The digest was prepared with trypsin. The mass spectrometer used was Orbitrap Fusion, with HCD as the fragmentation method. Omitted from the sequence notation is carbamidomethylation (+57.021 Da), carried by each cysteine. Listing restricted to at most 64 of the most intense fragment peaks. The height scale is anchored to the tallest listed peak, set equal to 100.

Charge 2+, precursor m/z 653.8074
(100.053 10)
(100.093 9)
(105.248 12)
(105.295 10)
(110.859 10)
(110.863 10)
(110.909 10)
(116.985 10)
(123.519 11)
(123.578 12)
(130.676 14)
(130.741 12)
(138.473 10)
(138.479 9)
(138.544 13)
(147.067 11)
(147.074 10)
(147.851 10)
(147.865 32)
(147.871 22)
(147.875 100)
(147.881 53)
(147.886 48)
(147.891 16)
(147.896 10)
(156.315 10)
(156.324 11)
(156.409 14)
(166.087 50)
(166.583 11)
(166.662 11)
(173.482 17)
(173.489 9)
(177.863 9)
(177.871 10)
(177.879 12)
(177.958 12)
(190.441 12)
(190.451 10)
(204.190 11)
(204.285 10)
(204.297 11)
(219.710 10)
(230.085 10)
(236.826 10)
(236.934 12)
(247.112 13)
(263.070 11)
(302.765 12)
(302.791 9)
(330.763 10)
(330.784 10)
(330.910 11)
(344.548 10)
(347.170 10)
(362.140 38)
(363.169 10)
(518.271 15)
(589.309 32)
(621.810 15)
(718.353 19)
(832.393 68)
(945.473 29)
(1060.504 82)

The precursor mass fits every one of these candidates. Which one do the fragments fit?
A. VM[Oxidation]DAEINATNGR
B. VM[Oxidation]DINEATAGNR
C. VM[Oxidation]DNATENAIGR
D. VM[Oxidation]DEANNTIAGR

VM[Oxidation]DINEATAGNR, labeled B.

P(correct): 99%
Identified fragments:
247.112	b(2)
362.140	b(3)
518.271	y(5)
589.309	y(6)
621.810	precursor-CH4SO²⁺
718.353	y(7)
832.393	y(8)
945.473	y(9)
1060.504	y(10)